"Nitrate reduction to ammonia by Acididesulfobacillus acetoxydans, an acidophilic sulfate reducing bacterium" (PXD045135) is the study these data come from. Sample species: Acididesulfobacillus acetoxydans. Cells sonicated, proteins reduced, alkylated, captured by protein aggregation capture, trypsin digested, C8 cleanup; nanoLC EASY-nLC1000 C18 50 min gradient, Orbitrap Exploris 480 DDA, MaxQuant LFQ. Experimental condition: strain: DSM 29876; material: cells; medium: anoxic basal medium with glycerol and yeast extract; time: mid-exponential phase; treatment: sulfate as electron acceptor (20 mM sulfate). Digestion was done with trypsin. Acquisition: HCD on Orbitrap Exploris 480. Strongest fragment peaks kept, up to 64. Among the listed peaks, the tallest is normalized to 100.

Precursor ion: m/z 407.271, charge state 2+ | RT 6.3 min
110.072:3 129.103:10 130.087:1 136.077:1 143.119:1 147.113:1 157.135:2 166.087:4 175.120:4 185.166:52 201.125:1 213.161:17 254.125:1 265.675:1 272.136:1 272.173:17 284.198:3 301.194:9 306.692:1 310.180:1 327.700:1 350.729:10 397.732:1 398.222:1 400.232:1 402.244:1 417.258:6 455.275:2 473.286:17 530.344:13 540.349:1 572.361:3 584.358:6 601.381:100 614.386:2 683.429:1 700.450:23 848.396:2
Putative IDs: {"IVALNRK": "98%"}
Modifications: none
Molecular formula: C36H68N12O9
Monoisotopic mass: 812.5232 Da
Intensity explained: 79%
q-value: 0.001
Organism: Acididesulfobacillus acetoxydans
Order taken from the database: N5-R6
Explained peaks: 601.381 is y5 | 185.166 is a2 | 700.450 is y6 | 213.161 is b2 | 530.344 is y4 | 350.729 is y6^2 | 129.103 is y1-H2O | 301.194 is y5^2 | 584.358 is y5-NH3 | 417.258 is y3 | 284.198 is b3 | 455.275 is int ALNR | 147.113 is y1 | 130.087 is y1-NH3 | 265.675 is y4^2 | 400.232 is y3-NH3 | 683.429 is y6-NH3